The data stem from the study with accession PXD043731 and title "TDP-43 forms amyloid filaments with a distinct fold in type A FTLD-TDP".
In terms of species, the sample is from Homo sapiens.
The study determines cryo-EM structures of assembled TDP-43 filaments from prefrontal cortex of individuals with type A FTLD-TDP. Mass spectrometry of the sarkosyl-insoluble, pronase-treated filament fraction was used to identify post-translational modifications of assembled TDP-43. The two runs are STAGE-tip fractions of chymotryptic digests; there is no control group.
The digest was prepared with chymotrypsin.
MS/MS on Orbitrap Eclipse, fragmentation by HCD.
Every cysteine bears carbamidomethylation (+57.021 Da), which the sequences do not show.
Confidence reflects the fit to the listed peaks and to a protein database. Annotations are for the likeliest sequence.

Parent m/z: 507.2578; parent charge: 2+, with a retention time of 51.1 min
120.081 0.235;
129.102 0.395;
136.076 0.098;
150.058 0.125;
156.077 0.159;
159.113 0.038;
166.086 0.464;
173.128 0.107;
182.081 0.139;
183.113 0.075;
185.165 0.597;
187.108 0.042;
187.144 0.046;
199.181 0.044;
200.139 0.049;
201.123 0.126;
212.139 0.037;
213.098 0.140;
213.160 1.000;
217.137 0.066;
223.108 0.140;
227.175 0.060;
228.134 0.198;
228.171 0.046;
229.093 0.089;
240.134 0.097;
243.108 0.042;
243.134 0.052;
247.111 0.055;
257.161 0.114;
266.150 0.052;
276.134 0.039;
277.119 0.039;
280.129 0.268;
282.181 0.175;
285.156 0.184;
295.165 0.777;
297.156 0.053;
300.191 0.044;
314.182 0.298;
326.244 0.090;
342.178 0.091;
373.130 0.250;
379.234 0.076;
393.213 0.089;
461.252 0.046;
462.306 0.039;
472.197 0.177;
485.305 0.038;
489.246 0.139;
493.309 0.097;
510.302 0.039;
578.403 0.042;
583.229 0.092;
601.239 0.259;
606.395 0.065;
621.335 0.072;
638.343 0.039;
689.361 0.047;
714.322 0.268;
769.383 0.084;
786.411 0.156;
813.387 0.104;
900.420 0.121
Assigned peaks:
ion	m/z
y1	156.077
y2	213.098
y3	373.130
y4	472.197
y5	601.239
y6	714.322
y7	813.387
y8	900.420
b2	201.123
b3	300.191
y5-H2O	583.229
b2-H2O	183.113
b3-H2O	282.181
a2	173.128
Best hit: LSVIEVCGH (confidence 0.99)
Modifications: only the fixed ones
Explained intensity: 22%
Backbone bonds with an ion: 8 of 8
Observed mass: 1012.501 Da
Residues whose order the peaks leave open: none